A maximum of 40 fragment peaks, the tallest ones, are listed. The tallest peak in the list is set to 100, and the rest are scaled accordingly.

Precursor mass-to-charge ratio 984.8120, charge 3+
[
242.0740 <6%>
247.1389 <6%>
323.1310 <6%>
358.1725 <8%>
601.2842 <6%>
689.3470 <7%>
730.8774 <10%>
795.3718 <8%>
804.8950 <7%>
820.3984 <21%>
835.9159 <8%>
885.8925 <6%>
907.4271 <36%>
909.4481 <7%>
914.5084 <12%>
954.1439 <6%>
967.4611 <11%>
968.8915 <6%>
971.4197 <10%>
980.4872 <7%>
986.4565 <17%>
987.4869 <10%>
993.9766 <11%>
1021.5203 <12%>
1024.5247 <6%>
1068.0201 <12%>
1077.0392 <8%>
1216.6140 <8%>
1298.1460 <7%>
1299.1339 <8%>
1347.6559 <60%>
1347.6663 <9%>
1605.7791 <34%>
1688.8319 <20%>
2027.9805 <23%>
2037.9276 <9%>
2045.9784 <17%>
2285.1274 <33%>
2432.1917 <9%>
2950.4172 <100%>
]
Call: GNSVYFPDRVEPMLPETLSN[+0.9840]GLC[+57.0215]SLR (prob. 75%); alternatively anything else (prob. 25%)
Explained peaks:
y(12) 1347.6559
y(8) 907.4271
b(14) 1605.7791
y(20) 2285.1274
b(18)-18 2027.9805
y(7) 820.3984
y(15) 1688.8319
b(18) 2045.9784
y(13)^2+ 730.8774
y(23)^2+ 1347.6663
y(21) 2432.1917
b(4) 358.1725
y(15)-18^2+ 835.9159
y(21)^2+ 1216.6140
y(22)^2+ 1298.1460
y(16)^2+ 909.4481
b(3)-17 242.0740

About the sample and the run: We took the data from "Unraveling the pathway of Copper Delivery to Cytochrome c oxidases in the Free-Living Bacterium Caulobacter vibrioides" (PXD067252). Sample species: Caulobacter vibrioides NA1000. Experimental condition: strain: NA1000; material: whole cells. For digestion, trypsin was used. Instrument = timsTOF Pro.